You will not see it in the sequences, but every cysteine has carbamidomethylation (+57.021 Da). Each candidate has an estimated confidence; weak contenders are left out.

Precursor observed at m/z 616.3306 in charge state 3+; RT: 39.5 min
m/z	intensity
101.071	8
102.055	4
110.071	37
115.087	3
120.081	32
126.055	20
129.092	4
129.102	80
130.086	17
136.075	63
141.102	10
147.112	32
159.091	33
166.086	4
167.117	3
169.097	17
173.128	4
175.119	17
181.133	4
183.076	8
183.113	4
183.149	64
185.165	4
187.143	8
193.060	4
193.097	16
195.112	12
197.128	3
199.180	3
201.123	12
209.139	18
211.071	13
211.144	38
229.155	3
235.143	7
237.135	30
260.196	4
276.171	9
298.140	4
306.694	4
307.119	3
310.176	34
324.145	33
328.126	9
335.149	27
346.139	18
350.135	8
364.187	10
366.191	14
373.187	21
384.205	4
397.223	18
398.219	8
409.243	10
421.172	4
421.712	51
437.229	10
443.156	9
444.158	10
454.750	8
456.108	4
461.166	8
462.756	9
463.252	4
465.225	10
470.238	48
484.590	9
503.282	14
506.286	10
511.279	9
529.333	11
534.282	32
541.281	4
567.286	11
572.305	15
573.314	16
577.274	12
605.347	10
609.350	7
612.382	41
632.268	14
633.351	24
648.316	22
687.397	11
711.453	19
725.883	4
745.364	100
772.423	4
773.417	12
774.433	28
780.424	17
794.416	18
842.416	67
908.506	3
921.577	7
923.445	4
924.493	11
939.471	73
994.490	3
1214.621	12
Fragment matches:
- y6+, 745.364
- y8+, 939.471
- y7+, 842.416
- a2+, 183.149
- y7++, 421.712
- y8++, 470.238
- b2+, 211.144
- H immonium, 110.071
- W immonium, 159.091
- int WH, 324.145
- b4+, 534.282
- F immonium, 120.081
- int HV, 237.135
- y2+, 335.149
- b5+, 633.351
- y5+, 648.316
- y6++, 373.187
- b3+, 397.223
- int HV-CO, 209.139
- int PA, 169.097
- y1+, 175.119
- b6+, 780.424
- b8++, 503.282
- y10+, 1214.621
- y4+, 577.274
- int PP, 195.112
- int PA-CO, 141.102
- int LWH, 437.229
- a4+, 506.286
- int FK, 276.171
- E immonium, 102.055
- y12++, 725.883
- int HVF, 384.205
- int PP-CO, 167.117
- b7+, 908.506
Candidates, best first: {"PLWHVFKPPPALECR": "99%"}
Molecular formula: C88H131N23O19S
Cleavages seen: 12 of 14
Taxon: Homo sapiens
Stretches of unproven order: P1-L2, L12-E13

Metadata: Derived from Homo sapiens. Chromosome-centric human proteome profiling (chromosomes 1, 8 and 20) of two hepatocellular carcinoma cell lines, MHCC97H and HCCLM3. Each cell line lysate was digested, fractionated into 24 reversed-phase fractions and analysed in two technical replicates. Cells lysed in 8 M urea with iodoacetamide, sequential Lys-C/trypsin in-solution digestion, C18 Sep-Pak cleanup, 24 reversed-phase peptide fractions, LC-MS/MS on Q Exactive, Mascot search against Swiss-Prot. Recorded for this sample: run type: fraction series; strain: MHCC97H; material: cells; health: hepatocellular carcinoma; method: Q Exactive, data-dependent LC-MS/MS. Spectra were acquired by HCD fragmentation.